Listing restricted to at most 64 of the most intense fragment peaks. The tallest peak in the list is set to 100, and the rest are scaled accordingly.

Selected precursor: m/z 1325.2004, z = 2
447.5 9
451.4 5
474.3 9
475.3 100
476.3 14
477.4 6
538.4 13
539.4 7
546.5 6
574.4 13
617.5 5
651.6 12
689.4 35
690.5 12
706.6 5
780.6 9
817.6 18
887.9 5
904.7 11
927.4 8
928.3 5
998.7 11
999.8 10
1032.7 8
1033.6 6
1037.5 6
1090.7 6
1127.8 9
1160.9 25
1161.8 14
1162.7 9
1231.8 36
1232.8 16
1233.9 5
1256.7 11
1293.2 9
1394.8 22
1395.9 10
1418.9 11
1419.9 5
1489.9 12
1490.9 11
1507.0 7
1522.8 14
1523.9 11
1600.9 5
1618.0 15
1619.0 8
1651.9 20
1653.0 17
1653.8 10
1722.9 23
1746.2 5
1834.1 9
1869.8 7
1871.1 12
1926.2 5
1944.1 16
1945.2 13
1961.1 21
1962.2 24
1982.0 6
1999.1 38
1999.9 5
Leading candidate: [iTRAQ8plex]-GIVDQSQQAYQEAFEISK[iTRAQ8plex] (confidence 0.99)
Elemental formula: C103[13C]14H185N29[15N]2O38; Precursor error: -1.7 ppm; Bonds covered: 16 of 17; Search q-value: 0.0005; Precursor neutral mass: 2648.386 Da
Interpreted peaks:
ion	m/z
y1	451.4
y2	538.4
y3	651.6
y4	780.6
y6	998.7
y7	1127.8
y9	1418.9
y10	1489.9
y11	1618.0
y12	1746.2
y14	1961.1
b2	475.3
b3	574.4
b4	689.4
b5	817.6
b6	904.7
b7	1032.7
b8	1160.9
b9	1231.8
b10	1394.8
b11	1522.8
b12	1651.9
b13	1722.9
b15	1999.1
y11-NH3	1600.9
y14-NH3	1944.1
b15-NH3	1982.0
a2	447.5
a3	546.5
b2 iso1	476.3
b4 iso1	690.5
b7 iso1	1033.6
b8 iso1	1161.8
b9 iso1	1232.8
b10 iso1	1395.9
y9 iso1	1419.9
y10 iso1	1490.9
b11 iso1	1523.9
y11 iso1	1619.0
b12 iso1	1653.0
y14-NH3 iso1	1945.2
y14 iso1	1962.2

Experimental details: organism=Rattus rattus. Sample details: material: INS-1E insulinoma cells; strain: INS-1E. Protease for the digest: trypsin. MS instrument: LTQ Orbitrap Velos | fragmentation: CID. The fragment scans are low resolution (about ±0.5 m/z).